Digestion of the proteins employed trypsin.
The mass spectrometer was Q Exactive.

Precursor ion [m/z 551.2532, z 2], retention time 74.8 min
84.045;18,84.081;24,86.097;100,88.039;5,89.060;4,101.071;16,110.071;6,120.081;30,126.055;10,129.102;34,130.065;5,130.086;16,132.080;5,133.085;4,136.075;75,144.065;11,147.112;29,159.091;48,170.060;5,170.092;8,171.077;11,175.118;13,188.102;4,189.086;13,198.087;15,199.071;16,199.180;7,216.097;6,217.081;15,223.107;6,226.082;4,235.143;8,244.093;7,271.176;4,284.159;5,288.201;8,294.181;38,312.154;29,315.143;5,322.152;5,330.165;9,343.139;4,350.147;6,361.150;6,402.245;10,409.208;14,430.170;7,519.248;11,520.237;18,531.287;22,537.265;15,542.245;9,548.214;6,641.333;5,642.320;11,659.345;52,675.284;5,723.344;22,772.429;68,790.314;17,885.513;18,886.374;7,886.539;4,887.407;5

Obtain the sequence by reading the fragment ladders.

From precursor m/z 551.2532 and charge 2+, the neutral mass comes to 1100.492 Da.

y series, reading in from the C-terminus, initial value water plus a proton (19.018):
y1 147.112: +128.094 = K
y2 294.181: +147.069 = F
y3 409.208: +115.027 = D
y4 537.265: +128.057 = Q
y5 723.344: +186.079 = W
Intact peptide (MH+) less the final y ion: 378.16 = unidentified residues

That gives (378.16 Da)WQDFK; these steps do not settle the rest.

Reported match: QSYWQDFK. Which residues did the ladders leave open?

Gap 378.16 -> QSY (378.154)
Its calculated mass is 1100.493 Da, and the precursor gives 1100.492.

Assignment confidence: near certain
Annotation: 136.075 -> Y immonium | 159.091 -> W immonium | 294.181 -> y2 | 129.102 -> y1-H2O | 120.081 -> F immonium | 147.112 -> y1 | 84.081 -> K-NH3 immonium | 723.344 -> y5 | 84.045 -> Q-NH3 immonium | 520.237 -> y4-NH3 | 790.314 -> b6-H2O | 130.086 -> y1-NH3 | 199.071 -> b2-NH3 | 101.071 -> a1 | 198.087 -> b2-H2O | 537.265 -> y4 | 409.208 -> y3 | 542.245 -> p-H2O^2 | 244.093 -> internal QD | 430.170 -> internal WQD | 361.150 -> b3-H2O | 548.214 -> b4-NH3 | 350.147 -> internal YW | 216.097 -> b2 | 315.143 -> internal WQ | 88.039 -> D immonium | 322.152 -> internal YW-CO | 675.284 -> b5-H2O | 188.102 -> a2